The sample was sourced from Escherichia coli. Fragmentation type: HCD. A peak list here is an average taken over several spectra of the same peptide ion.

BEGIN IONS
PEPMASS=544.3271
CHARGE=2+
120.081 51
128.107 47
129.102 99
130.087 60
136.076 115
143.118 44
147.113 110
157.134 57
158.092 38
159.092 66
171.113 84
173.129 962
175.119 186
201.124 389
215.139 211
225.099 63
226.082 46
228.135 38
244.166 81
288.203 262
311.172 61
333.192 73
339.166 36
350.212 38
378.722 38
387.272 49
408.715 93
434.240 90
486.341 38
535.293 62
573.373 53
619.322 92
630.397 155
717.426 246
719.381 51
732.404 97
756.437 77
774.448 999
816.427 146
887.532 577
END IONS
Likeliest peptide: SIIGSGSVVIR
Probability correct: 99%
Assigned peaks:
ion	m/z
y8	774.448
a2	173.129
y9	887.532
b2	201.124
y2	288.203
y7	717.426
y1	175.119
y6	630.397
int(IG)	171.113
y8-H2O	756.437
y5	573.373
y3	387.272
int(IG-CO)	143.118
y8-H2O^2	378.722
y1-NH3	158.092
y7-H2O^2	350.212
y4	486.341